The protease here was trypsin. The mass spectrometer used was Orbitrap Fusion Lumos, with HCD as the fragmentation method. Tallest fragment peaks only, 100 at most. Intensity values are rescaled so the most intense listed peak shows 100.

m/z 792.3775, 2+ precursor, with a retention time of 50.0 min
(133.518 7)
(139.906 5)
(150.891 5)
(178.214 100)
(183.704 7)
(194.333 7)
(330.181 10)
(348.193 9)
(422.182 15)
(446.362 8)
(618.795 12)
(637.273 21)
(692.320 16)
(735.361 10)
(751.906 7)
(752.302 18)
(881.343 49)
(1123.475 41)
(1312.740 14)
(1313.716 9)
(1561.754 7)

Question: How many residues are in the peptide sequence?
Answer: 12 residues long.

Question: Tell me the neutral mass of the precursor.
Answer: 1582.740 Da, i.e. (m/z − 1.00728) × 2.

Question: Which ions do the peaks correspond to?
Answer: 881.343 y7; 1123.475 y8; 637.273 y5; 752.302 y6; 692.320 y10++; 422.182 y3; 330.181 b3-H2O; 348.193 b3

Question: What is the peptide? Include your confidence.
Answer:
  LSFLK[GG]EDSQSC[Carbamidomethyl]R | 99%

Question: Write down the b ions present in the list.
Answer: b3.